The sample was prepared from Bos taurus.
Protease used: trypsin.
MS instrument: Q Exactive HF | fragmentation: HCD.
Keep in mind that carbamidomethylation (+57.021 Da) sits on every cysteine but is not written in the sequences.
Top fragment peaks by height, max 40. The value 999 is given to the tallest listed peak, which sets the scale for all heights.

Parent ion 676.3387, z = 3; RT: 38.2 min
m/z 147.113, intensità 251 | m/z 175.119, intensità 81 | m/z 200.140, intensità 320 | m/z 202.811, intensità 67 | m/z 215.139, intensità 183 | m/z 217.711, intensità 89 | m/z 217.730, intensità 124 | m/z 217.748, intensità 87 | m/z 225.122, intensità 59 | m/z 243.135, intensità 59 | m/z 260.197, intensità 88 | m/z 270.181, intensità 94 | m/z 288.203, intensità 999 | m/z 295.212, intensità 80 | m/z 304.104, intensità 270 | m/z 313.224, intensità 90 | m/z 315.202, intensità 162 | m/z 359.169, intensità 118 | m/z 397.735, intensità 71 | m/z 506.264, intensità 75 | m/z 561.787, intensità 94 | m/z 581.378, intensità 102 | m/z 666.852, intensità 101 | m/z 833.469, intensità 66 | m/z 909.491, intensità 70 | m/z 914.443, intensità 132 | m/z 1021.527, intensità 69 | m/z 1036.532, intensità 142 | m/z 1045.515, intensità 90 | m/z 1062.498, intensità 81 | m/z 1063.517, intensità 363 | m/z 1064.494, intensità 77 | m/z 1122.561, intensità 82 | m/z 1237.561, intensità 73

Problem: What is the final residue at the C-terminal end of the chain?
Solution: The residue is lysine (K).

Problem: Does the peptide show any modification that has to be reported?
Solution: No reportable modification.

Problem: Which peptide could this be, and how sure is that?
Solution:
* AKLDSFQDTGMDHHALLK 99%

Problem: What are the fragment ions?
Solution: 147.113 -> y1, 200.140 -> b2, 260.197 -> y2, 295.212 -> b3-H2O, 313.224 -> b3, 561.787 -> y10^2+, 581.378 -> y5, 833.469 -> y7, 914.443 -> y16^2+, 1021.527 -> y9, 1063.517 -> b10

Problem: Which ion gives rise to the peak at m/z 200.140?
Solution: Identity of m/z 200.140: b2 - the first 2 residues (AK), charge 1+.